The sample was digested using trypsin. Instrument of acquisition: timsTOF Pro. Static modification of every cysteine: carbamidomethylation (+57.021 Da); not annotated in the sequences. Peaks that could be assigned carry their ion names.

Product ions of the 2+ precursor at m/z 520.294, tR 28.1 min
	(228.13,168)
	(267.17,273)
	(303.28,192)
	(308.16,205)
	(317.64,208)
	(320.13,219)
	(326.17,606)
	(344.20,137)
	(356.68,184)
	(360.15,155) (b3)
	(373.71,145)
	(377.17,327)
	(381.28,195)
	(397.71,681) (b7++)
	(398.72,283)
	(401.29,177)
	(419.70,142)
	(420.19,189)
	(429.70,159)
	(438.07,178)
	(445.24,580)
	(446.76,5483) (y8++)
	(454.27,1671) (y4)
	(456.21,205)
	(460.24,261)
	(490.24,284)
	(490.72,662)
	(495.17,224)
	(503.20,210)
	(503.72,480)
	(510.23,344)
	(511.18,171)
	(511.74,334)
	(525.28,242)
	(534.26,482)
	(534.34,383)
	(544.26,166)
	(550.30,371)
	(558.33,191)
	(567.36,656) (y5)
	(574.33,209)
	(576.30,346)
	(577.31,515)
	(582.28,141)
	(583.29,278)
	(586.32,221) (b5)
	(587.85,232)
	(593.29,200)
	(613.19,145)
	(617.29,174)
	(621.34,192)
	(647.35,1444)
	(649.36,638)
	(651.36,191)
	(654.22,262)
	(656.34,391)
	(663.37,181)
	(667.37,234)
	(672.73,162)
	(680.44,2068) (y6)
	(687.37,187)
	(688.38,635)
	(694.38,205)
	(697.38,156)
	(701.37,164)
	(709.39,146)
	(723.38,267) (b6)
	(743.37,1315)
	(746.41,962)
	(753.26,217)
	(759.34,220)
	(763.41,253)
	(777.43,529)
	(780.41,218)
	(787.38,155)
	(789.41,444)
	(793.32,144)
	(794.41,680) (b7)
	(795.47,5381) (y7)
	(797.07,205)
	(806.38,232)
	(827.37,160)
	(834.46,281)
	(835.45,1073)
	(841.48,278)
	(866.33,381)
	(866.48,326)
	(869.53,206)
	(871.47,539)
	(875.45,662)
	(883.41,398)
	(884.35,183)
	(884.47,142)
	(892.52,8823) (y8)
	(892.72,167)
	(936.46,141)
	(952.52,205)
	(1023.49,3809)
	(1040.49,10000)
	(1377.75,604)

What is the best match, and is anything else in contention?
FPDLIHAVK (secure)

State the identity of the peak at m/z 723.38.
The signal at m/z 723.38 is annotated b6: the first 6 residues (FPDLIH), charge 1+.

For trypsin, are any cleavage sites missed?
None present.

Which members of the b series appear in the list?
b3, b5, b6 and b7.